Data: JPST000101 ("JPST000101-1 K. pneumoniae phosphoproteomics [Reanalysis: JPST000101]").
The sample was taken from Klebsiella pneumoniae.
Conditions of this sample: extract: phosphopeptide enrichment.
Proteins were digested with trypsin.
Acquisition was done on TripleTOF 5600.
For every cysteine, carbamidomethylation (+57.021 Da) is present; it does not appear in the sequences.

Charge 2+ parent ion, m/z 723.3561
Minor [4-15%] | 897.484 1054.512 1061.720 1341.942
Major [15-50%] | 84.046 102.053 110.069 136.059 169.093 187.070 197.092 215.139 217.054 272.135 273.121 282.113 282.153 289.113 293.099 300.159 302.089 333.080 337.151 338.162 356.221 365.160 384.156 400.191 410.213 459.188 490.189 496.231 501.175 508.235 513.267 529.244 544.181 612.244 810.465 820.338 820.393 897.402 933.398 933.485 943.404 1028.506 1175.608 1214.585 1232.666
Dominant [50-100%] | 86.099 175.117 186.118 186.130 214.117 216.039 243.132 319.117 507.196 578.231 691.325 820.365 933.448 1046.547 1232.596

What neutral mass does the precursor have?
With 1.00728 as the proton mass, (m/z − 1.00728) × 2 = 1444.698 Da.

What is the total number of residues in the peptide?
The peptide has 13 residues.

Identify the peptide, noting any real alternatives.
NVGEILELAGCDR (confident)

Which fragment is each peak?
Imm-E-H2O 84.046; Imm-L/I 86.099; y1 175.117; b2-NH3 197.092; b2 214.117; y2-H2O 272.135; y2-NH3 273.121; y6-H2O++ 337.151; int(EIL) 356.221; b5-NH3 496.231; y4 507.196; b5 513.267; y5 578.231; y6 691.325; y7 820.365; y8 933.448; y9-H2O 1028.506; y9 1046.547; y11-H2O 1214.585; y11 1232.596

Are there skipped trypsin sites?
No, none.

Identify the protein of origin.
Transaldolase (talB_1, A0ABD7UEI9), residues 229 to 241 (shared; other genes: 2).